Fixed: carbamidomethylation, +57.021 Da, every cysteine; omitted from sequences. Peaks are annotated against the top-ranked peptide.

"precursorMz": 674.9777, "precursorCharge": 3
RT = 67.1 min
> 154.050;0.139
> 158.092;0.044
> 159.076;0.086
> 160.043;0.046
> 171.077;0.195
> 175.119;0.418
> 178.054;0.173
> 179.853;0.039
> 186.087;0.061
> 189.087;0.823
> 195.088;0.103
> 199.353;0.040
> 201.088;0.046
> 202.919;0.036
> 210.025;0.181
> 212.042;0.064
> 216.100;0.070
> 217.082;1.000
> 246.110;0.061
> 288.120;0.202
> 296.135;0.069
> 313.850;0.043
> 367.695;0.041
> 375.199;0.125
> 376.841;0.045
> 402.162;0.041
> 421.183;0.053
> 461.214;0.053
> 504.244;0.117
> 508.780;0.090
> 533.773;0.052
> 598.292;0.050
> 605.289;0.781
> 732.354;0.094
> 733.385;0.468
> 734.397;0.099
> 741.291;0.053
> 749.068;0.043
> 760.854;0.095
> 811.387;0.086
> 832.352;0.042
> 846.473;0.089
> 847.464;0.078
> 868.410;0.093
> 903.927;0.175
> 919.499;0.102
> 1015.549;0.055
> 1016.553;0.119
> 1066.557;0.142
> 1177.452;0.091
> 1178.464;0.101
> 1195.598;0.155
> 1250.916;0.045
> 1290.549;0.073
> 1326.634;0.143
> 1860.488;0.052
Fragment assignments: [(158.092, "y1-NH3"), (159.076, "TG internal"), (175.119, "y1"), (186.087, "AN internal"), (189.087, "a2"), (195.088, "GH internal"), (201.088, "EA internal"), (216.100, "NT internal"), (217.082, "b2"), (288.120, "b3"), (296.135, "TGH internal"), (375.199, "y3"), (402.162, "b4"), (504.244, "y4"), (533.773, "y9 2+"), (605.289, "y5"), (732.354, "y12 2+"), (733.385, "y6"), (760.854, "y13 2+"), (811.387, "y14 2+"), (846.473, "y7"), (868.410, "y15 2+"), (903.927, "y16 2+"), (1066.557, "y9"), (1177.452, "b11"), (1178.464, "b11 13C"), (1195.598, "y10"), (1290.549, "b12"), (1326.634, "y11")]
Suggested sequence: SEANTGHMEGYIKTEAER (99%)
Mods: none
Chemical formula: C83H131N25O32S
Monoisotopic mass: 2021.9113 Da
Precursor mass error: +0.0 ppm
Explained intensity: 74%
Cleavages seen: 14 of 17
Protein match: Uncharacterized protein (LtaPh_3427800, A0A640KTJ7)
Protein's organism: Leishmania tarentolae
Neutral mass: 2021.911 Da
Order not shown by the fragments: S1-E2, G10-Y11, A16-E17

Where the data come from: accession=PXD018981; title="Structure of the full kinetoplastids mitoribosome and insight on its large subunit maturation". The study covers Leishmania tarentolae and Trypanosoma cruzi cruzi. Digest: trypsin. Note that the instrument was Q Exactive.